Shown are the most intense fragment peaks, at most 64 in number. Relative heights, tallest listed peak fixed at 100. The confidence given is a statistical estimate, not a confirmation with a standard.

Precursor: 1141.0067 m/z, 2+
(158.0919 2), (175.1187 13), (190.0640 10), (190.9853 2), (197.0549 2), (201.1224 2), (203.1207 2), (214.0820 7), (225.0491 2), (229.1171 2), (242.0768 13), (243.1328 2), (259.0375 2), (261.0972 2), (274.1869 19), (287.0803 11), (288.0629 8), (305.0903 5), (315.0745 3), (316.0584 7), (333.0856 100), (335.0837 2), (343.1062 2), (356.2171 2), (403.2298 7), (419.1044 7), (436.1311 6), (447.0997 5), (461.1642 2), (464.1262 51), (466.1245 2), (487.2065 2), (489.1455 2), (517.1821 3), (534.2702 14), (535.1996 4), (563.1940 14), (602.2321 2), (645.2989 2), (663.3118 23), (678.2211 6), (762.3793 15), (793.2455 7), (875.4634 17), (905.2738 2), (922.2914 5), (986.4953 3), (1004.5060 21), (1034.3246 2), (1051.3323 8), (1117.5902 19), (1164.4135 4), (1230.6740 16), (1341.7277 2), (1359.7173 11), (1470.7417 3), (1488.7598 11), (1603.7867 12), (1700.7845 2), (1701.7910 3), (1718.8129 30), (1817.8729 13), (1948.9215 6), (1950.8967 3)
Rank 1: [Carbamidomethyl]-C[Carbamidomethyl]DMVDDEELLELVEMEVR, leaning, 70%
Neutral mass: 2279.999 Da
Annotation: y1 175.1187, y2 274.1869, y3 403.2298, y4 534.2702, y5 663.3118, y6 762.3793, y7 875.4634, y8 1004.5060, y9 1117.5902, y10 1230.6740, y11 1359.7173, y12 1488.7598, y13 1603.7867, y14 1718.8129, y15 1817.8729, y16 1948.9215, b2 333.0856, b3 464.1262, b4 563.1940, b5 678.2211, b6 793.2455, b7 922.2914, b8 1051.3323, b9 1164.4135, y1-NH3 158.0919, y5-H2O 645.2989, y8-H2O 986.4953, y12-H2O 1470.7417, y14-NH3 1701.7910, b2-H2O 315.0745, a1 190.0640, a2 305.0903, a3 436.1311, a4 535.1996, int(VE-CO) 201.1224, int(VE) 229.1171, int(EL) 243.1328, int(ELL) 356.2171, int(DEEL) 487.2065, int(DDEE) 489.1455

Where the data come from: Sample origin: Escherichia coli. The digestion used trypsin. Which instrument and fragmentation? Q Exactive and HCD.